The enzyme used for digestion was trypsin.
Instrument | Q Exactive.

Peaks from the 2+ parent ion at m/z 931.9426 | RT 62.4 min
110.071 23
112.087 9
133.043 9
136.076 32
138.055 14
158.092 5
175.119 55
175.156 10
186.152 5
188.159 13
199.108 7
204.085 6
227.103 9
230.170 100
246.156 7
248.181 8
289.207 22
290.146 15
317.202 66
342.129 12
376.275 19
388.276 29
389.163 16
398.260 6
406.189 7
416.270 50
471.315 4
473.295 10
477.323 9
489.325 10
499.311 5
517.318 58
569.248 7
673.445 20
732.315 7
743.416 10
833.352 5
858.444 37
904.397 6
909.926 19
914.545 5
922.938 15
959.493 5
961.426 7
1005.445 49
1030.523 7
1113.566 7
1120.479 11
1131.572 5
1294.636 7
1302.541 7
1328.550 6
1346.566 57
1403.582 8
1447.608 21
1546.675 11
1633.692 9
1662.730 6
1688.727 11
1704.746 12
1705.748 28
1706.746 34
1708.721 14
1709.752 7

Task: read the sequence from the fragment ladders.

The precursor's neutral mass is 1861.871 Da, given m/z 931.9426 and charge 2+.

We read the y series from the C-terminus, starting from water plus a proton (19.018):
y1 175.119: +156.101 = R
y2 246.156: +71.037 = A
y3 406.189: +160.033 = C(+57.02)
y4 569.248: +163.059 = Y
y5 732.315: +163.067 = Y
y7 904.397: +172.082 = a gap that could be A + T
y8 1005.445: +101.048 = T
y9 1120.479: +115.034 = D
y11 1346.566: +226.087 = a gap that could be E + P
y12 1447.608: +101.042 = T
y13 1546.675: +99.067 = V
Whole peptide (MH+) minus the last y ion: 316.20 = S with the terminal +229.16

From the N-terminus, the b series, with one proton (1.007) as its origin:
b1 317.202: +316.195 = S with the terminal +229.16
b2 416.270: +99.068 = V
b3 517.318: +101.048 = T
b5 743.416: +226.098 = a gap that could be E + P
b6 858.444: +115.028 = D
b7 959.493: +101.049 = T
b8 1030.523: +71.030 = A
b9 1131.572: +101.049 = T
b10 1294.636: +163.064 = Y

So far the sequence reads [TMT6plex]-SVT(226.098 Da)DTATYYC[Carbamidomethyl]AR, with masses in place of the unread parts.

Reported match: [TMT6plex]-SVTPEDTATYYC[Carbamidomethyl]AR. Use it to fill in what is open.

The gap of 226.098 is PE, calculated 226.095.
Whole peptide: calculated 1861.872 Da, measured 1861.871.

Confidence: almost certain, 99%
Interpreted peaks:
- 230.170: intact tag
- 317.202: b1
- 517.318: b3
- 1346.566: y11
- 175.119: y1
- 416.270: b2
- 1005.445: y8
- 858.444: b6
- 136.076: imm Y
- 388.276: a2
- 289.207: a1
- 1447.608: y12
- 389.163: y3-NH3
- 922.938: precursor-H2O^2+
- 342.129: int(PED)
- 1546.675: y13
- 1120.479: y9
- 743.416: b5
- 489.325: a3
- 227.103: int(PE)
- 133.043: imm C(cam)
- 112.087: imm R-NH3
- 246.156: y2
- 732.315: y5
- 1030.523: b8
- 406.189: y3
- 1113.566: b9-H2O
- 199.108: int(TP)
- 569.248: y4
- 1294.636: b10
- 1328.550: y11-H2O
- 398.260: b2-H2O
- 904.397: y7
- 158.092: y1-NH3
- 499.311: b3-H2O
- 1131.572: b9
- 959.493: b7